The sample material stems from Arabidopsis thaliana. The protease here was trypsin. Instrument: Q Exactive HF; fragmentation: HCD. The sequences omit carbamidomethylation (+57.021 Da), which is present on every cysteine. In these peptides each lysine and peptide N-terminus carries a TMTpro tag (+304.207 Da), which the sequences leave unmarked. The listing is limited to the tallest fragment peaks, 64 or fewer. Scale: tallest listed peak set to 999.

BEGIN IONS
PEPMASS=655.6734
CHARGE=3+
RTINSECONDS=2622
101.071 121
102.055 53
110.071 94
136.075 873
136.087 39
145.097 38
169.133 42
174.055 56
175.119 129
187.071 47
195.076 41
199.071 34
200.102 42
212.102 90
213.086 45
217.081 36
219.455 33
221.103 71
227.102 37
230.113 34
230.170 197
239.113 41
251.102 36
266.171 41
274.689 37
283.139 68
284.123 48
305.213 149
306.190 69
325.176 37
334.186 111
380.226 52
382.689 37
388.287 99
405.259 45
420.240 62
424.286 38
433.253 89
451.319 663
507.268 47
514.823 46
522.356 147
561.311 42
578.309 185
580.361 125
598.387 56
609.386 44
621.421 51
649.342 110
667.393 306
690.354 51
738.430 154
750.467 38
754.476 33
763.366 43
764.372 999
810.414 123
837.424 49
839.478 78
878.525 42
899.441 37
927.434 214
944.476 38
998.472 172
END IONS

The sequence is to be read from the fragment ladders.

Precursor m/z 655.6734, charge 3+, neutral mass 1963.998 Da.

y ladder, read from the C-terminal end, beginning with water plus a proton (19.018):
y1 451.319: +432.301 = K(+304.21)
y2 580.361: +129.042 = E
y3 667.393: +87.032 = S
y4 738.430: +71.037 = A
y5 839.478: +101.048 = T
MH+ minus the last y ion: 1125.53 = an open gap

The b series goes from the N-terminus, and its starting value is a proton (1.007):
b1 420.240: +419.233 = D with the terminal +304.21
b2 507.268: +87.028 = S
b3 578.309: +71.041 = A
b4 649.342: +71.033 = A
b5 764.372: +115.030 = D
b6 927.434: +163.062 = Y
b7 998.472: +71.038 = A

From b 998.472, y 839.478 and the neutral mass: 128.06 = Q

matched_peptide = DSAADYAQTASEK; calculated_mass = 1963.998 Da.

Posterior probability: 0.99
Explained peaks: 764.37: b5, 136.08: Y immonium, 451.32: y1, 667.39: y3, 927.43: b6, 578.31: b3, 998.47: b7, 738.43: y4, 305.21: whole tag, 580.36: y2, 101.07: Q immonium, 649.34: b4, 212.10: QT-H2O internal, 839.48: y5, 420.24: b1, 102.06: E immonium, 187.07: AD internal, 507.27: b2, 200.10: AQ internal, 899.44: a6, 217.08: SE internal, 230.11: QT internal, 199.07: SE-H2O internal